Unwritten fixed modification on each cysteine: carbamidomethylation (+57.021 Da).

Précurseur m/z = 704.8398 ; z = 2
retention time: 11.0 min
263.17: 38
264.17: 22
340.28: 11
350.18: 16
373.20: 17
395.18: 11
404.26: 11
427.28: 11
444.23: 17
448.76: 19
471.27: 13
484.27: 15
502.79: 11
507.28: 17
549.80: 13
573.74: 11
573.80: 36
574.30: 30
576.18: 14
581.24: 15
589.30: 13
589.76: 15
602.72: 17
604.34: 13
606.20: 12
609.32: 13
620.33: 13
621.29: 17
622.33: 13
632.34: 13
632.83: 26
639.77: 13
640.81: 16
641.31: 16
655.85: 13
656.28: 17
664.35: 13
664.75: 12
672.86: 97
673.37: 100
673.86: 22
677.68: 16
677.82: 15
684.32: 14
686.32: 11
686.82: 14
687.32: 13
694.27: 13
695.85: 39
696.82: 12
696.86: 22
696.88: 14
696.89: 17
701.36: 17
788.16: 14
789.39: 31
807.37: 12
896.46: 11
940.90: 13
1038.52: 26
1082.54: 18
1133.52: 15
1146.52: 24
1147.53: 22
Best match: KM(ox)KSEPDKADPF
Assignment confidence: 99%
Modifications: oxidation on M2 | Formula: C61H97N15O21S | Calculated mass: 1407.6704 Da | Share of listed intensity explained: 21% | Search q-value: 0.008 | Source protein: Nucleosome assembly protein 1-like 4 (NAP1L4, Q99733) | Location: 226-237 | Organism: Homo sapiens | Precursor neutral mass: 1407.665 Da | Order not fixed by the main ion series: S4-E5, P6-D10, P11-F12
Fragment matches: 263.17 y2, 395.18 y7²⁺, 404.26 b3, 573.80 b10²⁺, 620.33 b5, 640.81 y11²⁺, 695.85 prec-H2O²⁺, 789.39 y7, 1133.52 y10, 1146.52 b10, 1147.53 b10 M+1

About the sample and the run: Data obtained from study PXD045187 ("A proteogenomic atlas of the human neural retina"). organism=Homo sapiens. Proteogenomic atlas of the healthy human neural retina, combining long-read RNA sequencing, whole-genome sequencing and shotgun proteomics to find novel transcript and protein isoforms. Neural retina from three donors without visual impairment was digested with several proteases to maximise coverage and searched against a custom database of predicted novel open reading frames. The proteins were cleaved with chymotrypsin. The instrument used was timsTOF Pro 2. Fragments were measured at unit resolution, so match them within 0.5 m/z.